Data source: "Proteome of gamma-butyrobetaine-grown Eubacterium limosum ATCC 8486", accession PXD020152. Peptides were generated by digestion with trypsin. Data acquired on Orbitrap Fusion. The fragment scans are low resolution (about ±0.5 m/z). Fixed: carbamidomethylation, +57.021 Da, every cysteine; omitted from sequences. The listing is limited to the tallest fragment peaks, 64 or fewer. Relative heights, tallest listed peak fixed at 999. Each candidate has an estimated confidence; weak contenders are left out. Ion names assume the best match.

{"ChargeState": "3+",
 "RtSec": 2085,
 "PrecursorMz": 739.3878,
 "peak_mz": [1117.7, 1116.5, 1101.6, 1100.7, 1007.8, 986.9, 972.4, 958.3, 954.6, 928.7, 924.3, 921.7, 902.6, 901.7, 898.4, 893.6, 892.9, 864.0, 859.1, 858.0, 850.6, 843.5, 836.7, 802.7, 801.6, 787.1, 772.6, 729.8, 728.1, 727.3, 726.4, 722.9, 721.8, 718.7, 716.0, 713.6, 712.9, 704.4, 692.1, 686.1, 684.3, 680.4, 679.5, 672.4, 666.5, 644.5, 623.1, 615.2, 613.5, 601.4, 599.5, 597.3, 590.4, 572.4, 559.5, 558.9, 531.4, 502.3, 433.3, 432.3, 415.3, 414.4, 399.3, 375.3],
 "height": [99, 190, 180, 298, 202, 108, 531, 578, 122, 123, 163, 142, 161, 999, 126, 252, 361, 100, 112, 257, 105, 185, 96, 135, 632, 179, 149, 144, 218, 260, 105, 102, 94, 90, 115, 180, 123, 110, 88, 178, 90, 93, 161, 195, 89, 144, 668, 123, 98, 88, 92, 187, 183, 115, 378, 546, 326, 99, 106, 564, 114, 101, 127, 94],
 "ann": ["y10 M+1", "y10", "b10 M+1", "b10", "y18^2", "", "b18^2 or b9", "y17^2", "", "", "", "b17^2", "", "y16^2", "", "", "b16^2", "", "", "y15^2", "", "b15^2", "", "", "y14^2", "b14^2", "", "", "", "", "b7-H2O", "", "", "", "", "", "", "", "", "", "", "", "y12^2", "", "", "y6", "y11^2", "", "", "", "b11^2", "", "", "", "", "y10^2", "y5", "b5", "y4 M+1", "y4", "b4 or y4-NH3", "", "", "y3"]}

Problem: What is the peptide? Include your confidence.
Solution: SDVLSIEDLKPDMELVGTVR, probability 99%

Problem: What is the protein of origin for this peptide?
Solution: Tex family protein (PTZ04_10435, A0ABT5UP02), residues 635 to 654; number of other genes with the same peptide: 2.

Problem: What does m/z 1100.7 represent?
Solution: m/z 1100.7 is due to b10, that is, the first 10 residues (SDVLSIEDLK), charge 1+.

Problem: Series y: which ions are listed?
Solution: y3, y4, y5, y6, y10, y11, y12, y14, y15, y16, y17 and y18.